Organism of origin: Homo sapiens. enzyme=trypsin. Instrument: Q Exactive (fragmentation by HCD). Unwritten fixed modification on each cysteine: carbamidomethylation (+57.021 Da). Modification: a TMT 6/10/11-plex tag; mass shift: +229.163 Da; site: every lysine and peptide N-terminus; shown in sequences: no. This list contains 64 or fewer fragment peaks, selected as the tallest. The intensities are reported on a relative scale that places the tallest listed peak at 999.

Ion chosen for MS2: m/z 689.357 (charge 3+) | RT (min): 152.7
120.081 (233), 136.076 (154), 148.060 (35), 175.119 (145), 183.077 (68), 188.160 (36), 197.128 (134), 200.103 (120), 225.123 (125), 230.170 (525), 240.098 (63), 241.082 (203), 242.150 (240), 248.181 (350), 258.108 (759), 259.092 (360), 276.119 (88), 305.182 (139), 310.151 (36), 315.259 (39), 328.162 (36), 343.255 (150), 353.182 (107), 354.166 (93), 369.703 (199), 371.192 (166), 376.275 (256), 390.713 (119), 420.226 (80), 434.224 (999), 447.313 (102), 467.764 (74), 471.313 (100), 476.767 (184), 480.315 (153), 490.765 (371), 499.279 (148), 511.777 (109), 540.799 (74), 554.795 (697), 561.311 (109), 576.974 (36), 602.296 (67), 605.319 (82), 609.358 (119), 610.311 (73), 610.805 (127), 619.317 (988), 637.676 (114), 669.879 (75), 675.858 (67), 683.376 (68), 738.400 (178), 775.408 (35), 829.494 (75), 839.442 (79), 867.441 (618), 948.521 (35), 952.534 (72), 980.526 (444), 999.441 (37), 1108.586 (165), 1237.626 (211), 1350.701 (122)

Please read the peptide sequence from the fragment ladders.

The precursor at m/z 689.357, charge 3+, has a neutral mass of 2065.049 Da.

b ions: N-terminus first, starting mass one proton (1.007):
b1 343.255: +342.248 = L/I with the terminal +229.16
b2 480.315: +137.060 = H
b3 609.358: +129.043 = E
b4 738.400: +129.042 = E
b5 867.441: +129.041 = E
b6 980.526: +113.085 = L/I
b7 1108.586: +128.060 = Q
b8 1237.626: +129.040 = E
b9 1350.701: +113.075 = L/I
Remainder from the last b ion to MH+ minus water: 697.34 = a gap, not read here

Sequence with mass gaps: LHEEELQEL<gap 697.34>. Each L may be isoleucine.

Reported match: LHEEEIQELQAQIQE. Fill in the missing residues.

697.34 Da is QAQIQE, whose residues add up to 697.340.
Total: 2065.053 Da calculated, 2065.049 Da from the precursor.

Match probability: 99%
Peaks accounted for:
148.060: y_1
200.103: internal QA
230.170: tag ion
242.150: internal IQ
258.108: y_2-18
259.092: y_2-17
276.119: y_2
305.182: b_3^2
315.259: a_1
328.162: internal QAQ
343.255: b_1
369.703: b_4^2
371.192: y_3-18
434.224: b_5^2
480.315: b_2
490.765: b_6^2
554.795: b_7^2
609.358: b_3
610.311: b_8-18^2
610.805: b_8-17^2
619.317: b_8^2
675.858: b_9^2
738.400: b_4
775.408: b_11^2
839.442: b_12^2
867.441: b_5
952.534: a_6
980.526: b_6
1108.586: b_7
1237.626: b_8
1350.701: b_9